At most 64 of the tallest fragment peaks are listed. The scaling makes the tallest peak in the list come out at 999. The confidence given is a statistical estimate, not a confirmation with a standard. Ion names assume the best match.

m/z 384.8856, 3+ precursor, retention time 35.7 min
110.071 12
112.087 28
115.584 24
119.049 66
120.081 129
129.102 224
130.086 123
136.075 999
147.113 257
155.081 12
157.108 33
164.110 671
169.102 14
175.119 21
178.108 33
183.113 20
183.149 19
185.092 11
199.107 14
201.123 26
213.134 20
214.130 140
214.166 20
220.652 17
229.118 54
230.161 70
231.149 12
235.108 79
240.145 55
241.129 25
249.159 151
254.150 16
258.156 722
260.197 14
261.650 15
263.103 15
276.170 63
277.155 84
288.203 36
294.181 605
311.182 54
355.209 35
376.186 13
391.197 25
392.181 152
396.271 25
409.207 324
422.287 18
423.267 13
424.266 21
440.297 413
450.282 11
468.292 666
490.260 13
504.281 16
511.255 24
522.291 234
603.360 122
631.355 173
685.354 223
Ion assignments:
ion	m/z
y1 +K	147.113
y2 +F	294.181
y3 +D	409.207
y4 +I	522.291
y4^2	261.650
y5 +Y	685.354
b2 +RT	258.156
b3 +P	355.209
b3^2	178.108
b4 +L	468.292
b5 +Y	631.355
y1-H2O	129.102
y1-NH3	130.086
y2-H2O	276.170
y2-NH3	277.155
y3-H2O	391.197
y3-NH3	392.181
y4-H2O	504.281
y8-NH3^2	490.260
b2-H2O	240.145
b2-NH3	241.129
b3-H2O^2	169.102
b4-H2O	450.282
a2	230.161
a4	440.297
a5	603.360
int. TP	199.107
int. ID-CO	201.123
int. ID	229.118
int. DF-CO	235.108
int. DF	263.103
int. IDF	376.186
imm. R-NH3	112.087
imm. F	120.081
imm. Y	136.075
Candidate sequences:
1. RTPLYIDFK - 99%
Modified residues: none
Theoretical neutral mass: 1151.6339 Da
Error: +0.9 ppm
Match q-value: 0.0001
Protein: Bone morphogenetic protein 10 (BMP10, O95393)
Position in protein: 325-333
Organism: Homo sapiens
Measured neutral mass: 1151.635 Da
Order taken from the database: R1-T2

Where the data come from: Sampled organism(s): Homo sapiens. The sample: material: right atrium biopsy; clinical group: mitral valve regurgitation; fraction: 4. Protease for the digest: trypsin. Instrument: Q Exactive (fragmentation by HCD).